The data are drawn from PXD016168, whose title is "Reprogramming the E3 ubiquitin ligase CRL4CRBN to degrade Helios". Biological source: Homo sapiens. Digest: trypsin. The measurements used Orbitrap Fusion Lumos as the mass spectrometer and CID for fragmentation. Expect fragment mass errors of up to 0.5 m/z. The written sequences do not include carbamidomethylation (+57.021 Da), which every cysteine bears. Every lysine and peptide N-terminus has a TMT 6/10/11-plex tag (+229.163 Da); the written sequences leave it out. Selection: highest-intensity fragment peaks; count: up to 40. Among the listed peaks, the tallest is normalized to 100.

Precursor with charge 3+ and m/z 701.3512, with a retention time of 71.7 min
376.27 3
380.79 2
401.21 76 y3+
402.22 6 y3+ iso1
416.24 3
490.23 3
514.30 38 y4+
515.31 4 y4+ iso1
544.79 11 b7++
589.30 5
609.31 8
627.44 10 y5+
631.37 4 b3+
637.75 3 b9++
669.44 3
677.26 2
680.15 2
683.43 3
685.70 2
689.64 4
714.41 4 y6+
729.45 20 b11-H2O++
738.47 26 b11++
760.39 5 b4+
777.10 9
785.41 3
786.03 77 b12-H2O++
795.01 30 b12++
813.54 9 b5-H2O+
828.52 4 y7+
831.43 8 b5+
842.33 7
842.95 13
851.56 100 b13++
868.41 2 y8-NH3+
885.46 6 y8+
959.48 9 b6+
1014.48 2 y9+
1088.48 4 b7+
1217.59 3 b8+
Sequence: CLQEAQEEGNSILPER [0.99]
Elemental formula: C84[13C]4H145N24[15N]O32S
Bonds covered: 11 of 15
Taxon: Homo sapiens
Measured neutral mass: 2101.032 Da